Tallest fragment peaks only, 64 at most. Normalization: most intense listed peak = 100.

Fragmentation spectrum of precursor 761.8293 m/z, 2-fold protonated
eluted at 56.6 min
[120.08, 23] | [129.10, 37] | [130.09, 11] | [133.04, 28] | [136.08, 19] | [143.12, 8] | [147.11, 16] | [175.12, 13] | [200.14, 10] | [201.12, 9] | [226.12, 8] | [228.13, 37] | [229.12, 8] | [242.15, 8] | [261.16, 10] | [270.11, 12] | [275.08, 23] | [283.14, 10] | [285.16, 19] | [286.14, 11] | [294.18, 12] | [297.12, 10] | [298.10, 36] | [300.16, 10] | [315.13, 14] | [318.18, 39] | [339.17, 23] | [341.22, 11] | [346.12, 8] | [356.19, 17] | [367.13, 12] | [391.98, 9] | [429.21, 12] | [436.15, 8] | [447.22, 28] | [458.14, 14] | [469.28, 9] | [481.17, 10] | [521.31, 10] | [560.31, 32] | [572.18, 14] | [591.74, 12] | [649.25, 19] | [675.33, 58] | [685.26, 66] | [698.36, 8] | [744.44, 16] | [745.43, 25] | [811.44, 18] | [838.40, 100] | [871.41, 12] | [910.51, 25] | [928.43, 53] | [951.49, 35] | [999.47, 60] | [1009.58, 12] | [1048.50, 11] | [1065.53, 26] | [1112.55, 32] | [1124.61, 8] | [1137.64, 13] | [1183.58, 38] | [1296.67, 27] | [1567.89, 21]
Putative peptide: [Gln->pyro-Glu]-QDAC[Carbamidomethyl]NLYDLEGNK
Match confidence: 0.99
Elemental formula: C63H95N17O25S; Calculated mass: 1521.6406 Da; Mass error: +2.3 ppm; Matched intensity: 46%; Backbone bonds with an ion: 10 of 12; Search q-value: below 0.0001
Fragment matches: y1-H2O (129.10); y1-NH3 (130.09); imm(C(cam)) (133.04); imm(Y) (136.08); y1 (147.11); y2 (261.16); a3 (270.11); b3 (298.10); LEG internal (300.16); y3 (318.18); AC[Carbamidomethyl]N internal (346.12); y4-H2O (429.21); y4 (447.22); b4 (458.14); y5 (560.31); b5 (572.18); y6 (675.33); b6 (685.26); y7 (838.40); y8 (951.49); y9-NH3 (1048.50); y9 (1065.53)
Probably co-isolated: VQIALAGYANYQGR, 2+, precursor 762.40. Ions: y1 (175.12); b2 (228.13); b3 (341.22); y7 (871.41); y8 (928.43); y9 (999.47); y10 (1112.55); y11 (1183.58); y12 (1296.67)

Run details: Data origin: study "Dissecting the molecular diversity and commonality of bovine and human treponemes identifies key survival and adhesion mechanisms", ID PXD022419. The enzyme used for digestion was trypsin. The mass spectrometer was Q Exactive.